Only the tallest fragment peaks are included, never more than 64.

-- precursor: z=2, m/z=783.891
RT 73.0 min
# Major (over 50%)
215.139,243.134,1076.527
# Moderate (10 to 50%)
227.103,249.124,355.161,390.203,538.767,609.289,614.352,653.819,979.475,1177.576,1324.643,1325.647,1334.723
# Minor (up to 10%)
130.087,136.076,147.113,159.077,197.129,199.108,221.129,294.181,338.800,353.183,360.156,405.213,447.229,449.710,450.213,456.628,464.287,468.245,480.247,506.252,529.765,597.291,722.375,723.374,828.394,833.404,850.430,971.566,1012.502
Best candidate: IEFTPEQIEE[Carbamidomethyl]FK
Confidence: 60%
Also possible: IEFTPEQIE[Carbamidomethyl]EFK [15%]; anything else [25%]
Marked peaks under the best match: 130.087 = y1-NH3; 147.113 = y1; 199.108 = internal-TP; 215.139 = a2; 221.129 = internal-FT-CO; 227.103 = internal-PE; 243.134 = b2; 249.124 = internal-FT; 294.181 = y2; 355.161 = internal-PEQ; 390.203 = b3; 468.245 = internal-PEQI; 480.247 = y3; 529.765 = y8-H2O²⁺; 538.767 = y8²⁺; 597.291 = internal-PEQIE; 609.289 = y4; 653.819 = y10-H2O²⁺; 722.375 = y5; 833.404 = y6-NH3; 850.430 = y6; 979.475 = y7; 1076.527 = y8; 1177.576 = y9; 1324.643 = y10; 1325.647 = y10 M+1

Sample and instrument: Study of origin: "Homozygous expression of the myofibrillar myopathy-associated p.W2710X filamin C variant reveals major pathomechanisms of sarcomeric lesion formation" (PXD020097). The material is from Mus musculus. The study examines homozygous knock-in mice carrying the myofibrillar myopathy-associated filamin C p.W2711X truncation to uncover mechanisms of sarcomeric lesion formation. Type I and type II fibers were laser-microdissected from soleus muscle of homozygous and wild-type mice and compared by label-free spectral-counting proteomics. Experimental condition: material: soleus muscle fiber sarcoplasm, laser-microdissected; extract: tryptic digest. The peptides come from proteins digested with trypsin. Measurements were performed with Q Exactive as the instrument.